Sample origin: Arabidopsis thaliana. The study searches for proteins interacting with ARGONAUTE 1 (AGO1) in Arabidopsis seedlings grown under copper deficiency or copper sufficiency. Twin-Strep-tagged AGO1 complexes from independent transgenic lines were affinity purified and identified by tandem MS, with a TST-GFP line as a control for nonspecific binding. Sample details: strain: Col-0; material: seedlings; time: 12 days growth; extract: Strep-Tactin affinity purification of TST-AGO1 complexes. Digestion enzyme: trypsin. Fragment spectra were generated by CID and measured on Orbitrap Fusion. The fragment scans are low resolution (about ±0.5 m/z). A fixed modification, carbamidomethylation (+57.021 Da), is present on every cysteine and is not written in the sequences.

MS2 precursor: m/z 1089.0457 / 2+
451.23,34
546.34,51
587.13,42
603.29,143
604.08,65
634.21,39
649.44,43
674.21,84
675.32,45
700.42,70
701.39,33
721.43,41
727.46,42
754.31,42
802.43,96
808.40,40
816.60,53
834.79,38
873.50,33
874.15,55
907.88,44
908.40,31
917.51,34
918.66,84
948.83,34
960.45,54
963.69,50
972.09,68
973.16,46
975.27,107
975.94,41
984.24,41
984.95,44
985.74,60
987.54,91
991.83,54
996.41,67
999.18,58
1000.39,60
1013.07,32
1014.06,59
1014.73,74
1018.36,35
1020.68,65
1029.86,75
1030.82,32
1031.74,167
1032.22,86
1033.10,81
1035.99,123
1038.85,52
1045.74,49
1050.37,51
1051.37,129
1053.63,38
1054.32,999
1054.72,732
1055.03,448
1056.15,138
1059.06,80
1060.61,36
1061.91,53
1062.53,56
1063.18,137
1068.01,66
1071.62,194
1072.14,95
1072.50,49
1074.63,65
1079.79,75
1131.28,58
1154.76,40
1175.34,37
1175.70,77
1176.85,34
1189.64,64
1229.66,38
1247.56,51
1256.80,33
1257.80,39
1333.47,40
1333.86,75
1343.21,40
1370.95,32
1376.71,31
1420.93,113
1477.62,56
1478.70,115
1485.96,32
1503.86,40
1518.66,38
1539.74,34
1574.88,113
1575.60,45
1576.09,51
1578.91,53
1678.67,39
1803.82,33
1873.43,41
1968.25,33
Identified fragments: 546.34 is y5 | 603.29 is y6 | 674.21 is y7 | 802.43 is y8 | 873.50 is y9 | 987.54 is y10 | 1074.63 is y11 | 1175.70 is y12 | 1333.86 is y14 | 1420.93 is y15 | 1477.62 is y16 | 1578.91 is y17 | 700.42 is b7 | 1503.86 is b16 | 1574.88 is b17 | 1229.66 is y13-NH3 | 816.60 is a9 | 675.32 is y7 iso1 | 701.39 is b7 iso1 | 1176.85 is y12 iso1
Proposed peptides:
#1 AVIESVTGSSATSNAQAGGNSIR (0.90)
Modified residues: none
Error: +2.2 ppm
Matched intensity: 17%
Bond coverage: 12 of 22
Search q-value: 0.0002
Precursor neutral mass: 2176.077 Da
Order taken from the database: A1-V6, S10-A11, G19-R23